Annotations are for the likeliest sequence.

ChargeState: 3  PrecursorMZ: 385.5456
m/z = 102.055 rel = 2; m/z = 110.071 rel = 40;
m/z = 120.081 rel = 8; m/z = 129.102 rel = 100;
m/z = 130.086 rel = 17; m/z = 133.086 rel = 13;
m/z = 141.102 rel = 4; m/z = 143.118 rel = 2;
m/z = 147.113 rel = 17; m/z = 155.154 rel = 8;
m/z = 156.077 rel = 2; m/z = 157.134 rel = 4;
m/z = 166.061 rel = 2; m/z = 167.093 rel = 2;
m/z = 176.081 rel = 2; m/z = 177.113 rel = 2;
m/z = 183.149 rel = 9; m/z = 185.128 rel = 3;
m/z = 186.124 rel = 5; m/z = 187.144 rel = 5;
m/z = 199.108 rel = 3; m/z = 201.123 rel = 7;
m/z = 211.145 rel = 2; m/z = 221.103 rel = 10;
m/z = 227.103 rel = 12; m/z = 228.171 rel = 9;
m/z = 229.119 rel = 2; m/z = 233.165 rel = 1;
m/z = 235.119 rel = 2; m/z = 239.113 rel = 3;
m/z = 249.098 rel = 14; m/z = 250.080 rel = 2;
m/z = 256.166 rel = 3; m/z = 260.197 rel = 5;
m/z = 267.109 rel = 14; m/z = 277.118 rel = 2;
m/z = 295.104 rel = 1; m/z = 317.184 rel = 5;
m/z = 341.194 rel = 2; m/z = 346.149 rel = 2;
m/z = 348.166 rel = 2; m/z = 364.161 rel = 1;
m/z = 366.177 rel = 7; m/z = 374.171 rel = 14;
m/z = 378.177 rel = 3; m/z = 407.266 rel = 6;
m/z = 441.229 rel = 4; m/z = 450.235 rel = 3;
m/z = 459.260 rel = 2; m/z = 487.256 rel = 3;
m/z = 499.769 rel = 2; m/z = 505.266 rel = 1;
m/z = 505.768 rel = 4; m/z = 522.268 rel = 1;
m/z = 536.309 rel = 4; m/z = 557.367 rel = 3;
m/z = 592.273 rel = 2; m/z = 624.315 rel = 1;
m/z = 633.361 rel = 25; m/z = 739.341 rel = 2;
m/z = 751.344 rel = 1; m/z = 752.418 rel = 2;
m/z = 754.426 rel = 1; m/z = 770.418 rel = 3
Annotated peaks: 147.113 = y1 +K; 260.197 = y2 +L; 407.266 = y3 +F; 536.309 = y4 +E; 633.361 = y5 +P; 317.184 = y5^2; 770.418 = y6 +H; 450.235 = y7^2 +E; 499.769 = y8^2 +V; 256.166 = b2 +[Carbamidomethyl]-VV; 522.268 = b4 +EH; 130.086 = y1-NH3; 441.229 = y7-H2O^2; 129.102 = a1; 228.171 = a2; 199.108 = internal-PE-CO; 201.123 = internal-VE-CO; 227.103 = internal-PE; 229.119 = internal-VE; 235.119 = internal-HP; 239.113 = internal-EH-CO; 249.098 = internal-EH-H2O; 267.109 = internal-EH; 277.118 = internal-EF; 346.149 = internal-EHP-H2O; 348.166 = internal-VEH-H2O; 364.161 = internal-EHP; 366.177 = internal-VEH; 374.171 = internal-PEF; 487.256 = internal-PEFL; 102.055 = Imm-E; 110.071 = Imm-H; 120.081 = Imm-F
Proposed peptides:
#1 [Carbamidomethyl]-VVEHPEFLK | 85%
#2 none of these | 15%
Error: +1.6 ppm; Share of listed intensity explained: 76%; Bonds covered: 8 of 8; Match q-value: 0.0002

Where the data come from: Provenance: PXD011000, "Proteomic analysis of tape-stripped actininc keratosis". The sample analysed here came from Homo sapiens. Proteins were proteolysed with trypsin. Acquisition details: instrument Q Exactive, fragmentation HCD.